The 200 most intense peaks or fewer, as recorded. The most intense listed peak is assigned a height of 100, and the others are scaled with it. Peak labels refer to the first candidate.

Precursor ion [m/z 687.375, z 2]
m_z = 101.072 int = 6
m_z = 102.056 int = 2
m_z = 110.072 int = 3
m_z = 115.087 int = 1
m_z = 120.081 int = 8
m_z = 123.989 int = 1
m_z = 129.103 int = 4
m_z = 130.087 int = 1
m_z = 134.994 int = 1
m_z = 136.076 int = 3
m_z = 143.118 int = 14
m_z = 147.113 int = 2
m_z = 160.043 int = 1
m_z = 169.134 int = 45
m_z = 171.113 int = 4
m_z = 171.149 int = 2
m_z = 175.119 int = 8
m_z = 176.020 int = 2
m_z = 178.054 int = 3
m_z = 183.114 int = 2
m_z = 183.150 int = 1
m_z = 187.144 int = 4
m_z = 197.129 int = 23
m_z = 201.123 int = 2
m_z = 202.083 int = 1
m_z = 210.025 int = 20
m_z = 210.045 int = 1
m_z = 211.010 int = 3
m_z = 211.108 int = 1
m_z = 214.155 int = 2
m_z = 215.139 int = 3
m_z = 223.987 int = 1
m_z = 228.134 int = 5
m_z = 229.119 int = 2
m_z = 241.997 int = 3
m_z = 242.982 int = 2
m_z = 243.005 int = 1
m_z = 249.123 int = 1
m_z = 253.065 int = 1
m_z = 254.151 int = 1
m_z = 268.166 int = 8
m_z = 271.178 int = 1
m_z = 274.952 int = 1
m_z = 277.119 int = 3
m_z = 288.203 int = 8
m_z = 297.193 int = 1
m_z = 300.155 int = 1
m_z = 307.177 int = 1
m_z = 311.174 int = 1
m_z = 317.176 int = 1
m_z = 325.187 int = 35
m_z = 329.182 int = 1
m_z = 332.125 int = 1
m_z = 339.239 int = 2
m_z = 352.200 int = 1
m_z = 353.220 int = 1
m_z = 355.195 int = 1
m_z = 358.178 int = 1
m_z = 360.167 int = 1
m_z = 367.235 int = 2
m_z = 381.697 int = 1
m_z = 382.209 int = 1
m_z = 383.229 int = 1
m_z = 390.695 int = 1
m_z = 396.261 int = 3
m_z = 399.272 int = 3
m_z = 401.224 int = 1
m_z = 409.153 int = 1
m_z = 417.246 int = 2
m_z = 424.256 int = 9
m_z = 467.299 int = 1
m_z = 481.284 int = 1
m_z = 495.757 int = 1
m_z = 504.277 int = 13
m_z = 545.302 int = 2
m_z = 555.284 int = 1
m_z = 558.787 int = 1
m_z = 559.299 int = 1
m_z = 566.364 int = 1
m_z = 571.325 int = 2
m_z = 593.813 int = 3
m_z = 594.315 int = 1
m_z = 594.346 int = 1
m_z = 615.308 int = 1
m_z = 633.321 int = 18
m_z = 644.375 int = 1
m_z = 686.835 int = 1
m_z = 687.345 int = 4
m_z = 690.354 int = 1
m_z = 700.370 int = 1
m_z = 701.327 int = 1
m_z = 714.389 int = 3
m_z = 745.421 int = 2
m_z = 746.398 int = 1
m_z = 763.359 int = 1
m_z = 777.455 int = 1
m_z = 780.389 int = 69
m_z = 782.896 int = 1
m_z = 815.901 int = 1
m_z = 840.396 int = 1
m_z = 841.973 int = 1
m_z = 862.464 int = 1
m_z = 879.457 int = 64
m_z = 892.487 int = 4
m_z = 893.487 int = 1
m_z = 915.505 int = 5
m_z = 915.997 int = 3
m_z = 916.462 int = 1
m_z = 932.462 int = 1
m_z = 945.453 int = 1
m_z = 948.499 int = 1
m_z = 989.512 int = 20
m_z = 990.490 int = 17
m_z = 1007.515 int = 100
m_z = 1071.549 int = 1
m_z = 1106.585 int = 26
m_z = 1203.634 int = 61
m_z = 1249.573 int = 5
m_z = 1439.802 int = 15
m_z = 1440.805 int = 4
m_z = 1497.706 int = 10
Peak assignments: 175.12 is y1 +R, 288.20 is y2 +L, 417.25 is y3 +E, 504.28 is y4 +S, 633.32 is y5 +E, 780.39 is y6 +F, 390.70 is y6 2+, 879.46 is y7 +V, 1007.52 is y8 +Q, 1106.59 is y9 +V, 1203.63 is y10 +P, 171.11 is b2 +GL, 268.17 is b3 +P, 367.24 is b4 +V, 271.18 is y2-NH3, 615.31 is y5-H2O, 763.36 is y6-NH3, 381.70 is y6-H2O 2+, 989.51 is y8-H2O, 990.49 is y8-NH3, 593.81 is y10-NH3 2+, 143.12 is a2, 339.24 is a4, 169.13 is internal-PV-CO, 197.13 is internal-PV, 228.13 is internal-VQ, 249.12 is internal-FE-CO, 277.12 is internal-FE, 325.19 is internal-PVQ, 424.26 is internal-PVQV, 571.33 is internal-PVQVF, 700.37 is internal-PVQVFE, 101.07 is immonium Q, 102.06 is immonium E, 120.08 is immonium F, 594.32 is y10-NH3 2+ M+1
Candidate: GLPVQVFESELR
Assignment confidence: confident, 99%
Competing matches: n/a
Modified residues: none | Calculated monoisotopic mass: 1372.7351 Da | Explained intensity: 78% | Organism: Acanthamoeba castellanii | Residues the ladder does not order: G1-L2

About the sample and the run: Organism(s): Acanthamoeba castellanii str. Neff. Recorded for this sample: strain: Neff; material: purified mature cyst walls. Digested with trypsin.